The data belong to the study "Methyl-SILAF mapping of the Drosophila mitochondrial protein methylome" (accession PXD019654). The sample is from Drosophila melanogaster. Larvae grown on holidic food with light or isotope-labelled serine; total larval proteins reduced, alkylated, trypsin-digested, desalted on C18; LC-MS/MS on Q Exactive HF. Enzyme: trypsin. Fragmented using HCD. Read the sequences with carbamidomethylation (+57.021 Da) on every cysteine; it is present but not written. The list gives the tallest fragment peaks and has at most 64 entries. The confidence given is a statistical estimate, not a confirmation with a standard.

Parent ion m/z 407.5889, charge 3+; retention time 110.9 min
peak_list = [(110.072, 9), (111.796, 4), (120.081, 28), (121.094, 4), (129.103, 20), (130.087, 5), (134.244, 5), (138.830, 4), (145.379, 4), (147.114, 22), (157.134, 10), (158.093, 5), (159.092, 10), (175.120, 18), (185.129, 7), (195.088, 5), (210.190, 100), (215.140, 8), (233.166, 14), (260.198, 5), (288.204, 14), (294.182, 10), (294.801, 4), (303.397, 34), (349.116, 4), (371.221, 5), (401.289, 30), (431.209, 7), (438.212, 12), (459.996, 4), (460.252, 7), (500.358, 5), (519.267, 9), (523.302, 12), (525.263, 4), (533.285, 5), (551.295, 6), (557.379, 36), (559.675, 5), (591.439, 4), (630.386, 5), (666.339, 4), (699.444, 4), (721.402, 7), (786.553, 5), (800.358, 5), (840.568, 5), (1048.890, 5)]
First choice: ATAHGLIGVLIR 99%
Formula: C55H97N17O14 | Monoisotopic mass: 1219.7401 Da | Mass error: +3.9 ppm | Intensity explained: 30% | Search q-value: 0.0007 | Organism: Drosophila melanogaster | Stretches of unproven order: A1-H4
Ion assignments: {"y1": 175.120, "y2": 288.204, "y3": 401.289, "y4": 500.358, "y5": 557.379, "y8": 840.568, "b5": 438.212, "b6": 551.295, "b8": 721.402, "y1-17": 158.093, "b6-18": 533.285, "a6": 523.302, "Imm-H": 110.072}